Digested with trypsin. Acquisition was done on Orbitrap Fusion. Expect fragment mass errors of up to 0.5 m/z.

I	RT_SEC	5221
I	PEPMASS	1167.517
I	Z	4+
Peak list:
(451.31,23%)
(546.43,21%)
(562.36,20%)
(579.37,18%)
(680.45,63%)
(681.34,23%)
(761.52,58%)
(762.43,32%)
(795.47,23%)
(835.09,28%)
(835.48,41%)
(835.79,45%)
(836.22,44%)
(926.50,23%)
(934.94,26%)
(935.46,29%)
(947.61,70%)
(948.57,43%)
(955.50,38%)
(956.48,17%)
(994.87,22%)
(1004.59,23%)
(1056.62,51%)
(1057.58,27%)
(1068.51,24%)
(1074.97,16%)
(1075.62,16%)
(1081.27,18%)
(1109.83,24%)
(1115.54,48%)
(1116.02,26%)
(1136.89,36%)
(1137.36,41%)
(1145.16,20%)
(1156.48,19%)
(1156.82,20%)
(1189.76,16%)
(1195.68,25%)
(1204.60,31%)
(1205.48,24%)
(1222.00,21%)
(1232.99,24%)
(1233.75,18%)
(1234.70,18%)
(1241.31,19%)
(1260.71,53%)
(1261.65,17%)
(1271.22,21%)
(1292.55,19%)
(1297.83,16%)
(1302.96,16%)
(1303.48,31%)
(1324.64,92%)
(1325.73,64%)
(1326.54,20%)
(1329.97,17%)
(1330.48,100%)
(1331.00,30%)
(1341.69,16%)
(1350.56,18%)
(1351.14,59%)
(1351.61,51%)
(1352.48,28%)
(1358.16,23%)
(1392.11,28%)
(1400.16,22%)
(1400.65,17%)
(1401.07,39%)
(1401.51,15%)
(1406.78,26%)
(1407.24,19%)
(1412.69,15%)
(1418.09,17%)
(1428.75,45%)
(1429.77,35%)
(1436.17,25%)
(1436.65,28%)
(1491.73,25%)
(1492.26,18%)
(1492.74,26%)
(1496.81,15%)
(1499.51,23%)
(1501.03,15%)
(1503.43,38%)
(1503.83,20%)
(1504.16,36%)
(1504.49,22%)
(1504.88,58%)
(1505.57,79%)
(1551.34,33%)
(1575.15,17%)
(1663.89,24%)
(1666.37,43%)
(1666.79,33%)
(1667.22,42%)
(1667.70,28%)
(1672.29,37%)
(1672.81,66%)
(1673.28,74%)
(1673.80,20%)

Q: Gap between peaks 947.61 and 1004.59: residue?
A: That is a gap of 56.98, so it matches glycine (G) (residue mass 57.02).

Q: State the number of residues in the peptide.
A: Residue count: 34.

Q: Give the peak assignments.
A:
mz,ion
451.31,y1
579.37,y2
680.45,y3
795.47,y4
955.50,y5
1056.62,y6
1260.71,y8
1428.75,y10
1068.51,y15^2+
1350.56,y19^2+
1400.16,y20^2+
1672.29,y25^2+
1115.54,y25^3+
546.43,b2
761.52,b5
947.61,b6
1004.59,b7
1324.64,b9
1136.89,b26^3+
1204.60,b28^3+
681.34,y3 13C
762.43,b5 13C
948.57,b6 13C
956.48,y5 13C
1057.58,y6 13C
1261.65,y8 13C
1325.73,b9 13C
1429.77,y10 13C

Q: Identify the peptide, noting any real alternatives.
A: [+304.2071]-LQSGAWGC[+57.0215]C[+57.0215]PFTQAVC[+57.0215]C[+57.0215]EDHIHC[+57.0215]C[+57.0215]PAGFTC[+57.0215]DTQK[+304.2071] [near certain, 99%]

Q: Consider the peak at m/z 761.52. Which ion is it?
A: m/z 761.52 is assigned as b5, that is, the first 5 residues (LQSGA), charge 1+.

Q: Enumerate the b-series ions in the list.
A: b2, b5, b6, b7, b9, b26 and b28.

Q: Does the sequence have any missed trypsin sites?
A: None were missed.

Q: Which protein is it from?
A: Progranulin (GRN, F7HAN1), residues 299 to 332 (other genes whose proteins hold it: 1).